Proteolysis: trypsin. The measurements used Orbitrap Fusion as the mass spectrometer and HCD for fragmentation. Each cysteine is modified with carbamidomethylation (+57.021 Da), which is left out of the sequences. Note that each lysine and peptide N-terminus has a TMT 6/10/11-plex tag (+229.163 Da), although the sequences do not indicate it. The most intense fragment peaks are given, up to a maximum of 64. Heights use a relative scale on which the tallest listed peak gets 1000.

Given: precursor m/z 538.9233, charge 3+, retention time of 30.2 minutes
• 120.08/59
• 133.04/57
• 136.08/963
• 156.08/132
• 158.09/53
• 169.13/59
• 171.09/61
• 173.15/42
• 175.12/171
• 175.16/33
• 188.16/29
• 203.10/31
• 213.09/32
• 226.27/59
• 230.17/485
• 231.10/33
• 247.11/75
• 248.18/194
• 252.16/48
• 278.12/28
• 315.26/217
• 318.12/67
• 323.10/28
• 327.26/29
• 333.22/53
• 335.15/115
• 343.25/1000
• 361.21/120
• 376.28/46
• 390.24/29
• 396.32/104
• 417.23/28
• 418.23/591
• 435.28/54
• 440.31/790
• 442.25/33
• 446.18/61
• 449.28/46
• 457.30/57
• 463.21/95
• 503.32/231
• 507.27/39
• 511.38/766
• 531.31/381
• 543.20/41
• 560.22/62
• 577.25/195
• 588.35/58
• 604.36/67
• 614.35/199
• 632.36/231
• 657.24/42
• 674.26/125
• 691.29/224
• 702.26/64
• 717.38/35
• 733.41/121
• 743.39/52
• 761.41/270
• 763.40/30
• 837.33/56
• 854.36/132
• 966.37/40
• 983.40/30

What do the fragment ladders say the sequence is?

The precursor m/z of 538.9233 at charge 3+ translates to a neutral mass of 1613.748 Da.

Beginning at water plus a proton (19.018), read the y ions from the C-terminus:
y1 175.12: +156.10 = R
y2 335.15: +160.03 = C(+57.02)
y3 463.21: +128.06 = Q
y4 577.25: +114.04 = N
y5 691.29: +114.04 = N
y6 854.36: +163.07 = Y
y7 983.40: +129.04 = E
From the final y ion to the whole peptide (MH+): 631.36 = an unresolved gap

b ions: N-terminus first, starting mass one proton (1.007):
b1 361.21: +360.20 = M with the terminal +229.16
b2 418.23: +57.02 = G
b3 531.31: +113.08 = L/I
b4 632.36: +101.05 = T
b5 761.41: +129.05 = E

Sequence matched: MGITEYNNQCR (theoretical mass 1613.749 Da). The mass differences alone cannot distinguish L from I.

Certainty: secure, 99%
Labelled peaks: 133.04: imm(C(cam)) | 136.08: imm(Y) | 158.09: y1-NH3+ | 175.12: y1+ | 203.10: int(TE-CO) | 213.09: int(TE-H2O) | 230.17: intact tag | 231.10: int(TE) | 278.12: int(YN) | 318.12: y2-NH3+ | 333.22: a1+ | 335.15: y2+ | 361.21: b1+ | 390.24: a2+ | 418.23: b2+ | 446.18: y3-NH3+ | 463.21: y3+ | 503.32: a3+ | 531.31: b3+ | 560.22: y4-NH3+ | 577.25: y4+ | 604.36: a4+ | 614.35: b4-H2O+ | 632.36: b4+ | 674.26: y5-NH3+ | 691.29: y5+ | 733.41: a5+ | 743.39: b5-H2O+ | 761.41: b5+ | 837.33: y6-NH3+ | 854.36: y6+ | 966.37: y7-NH3+ | 983.40: y7+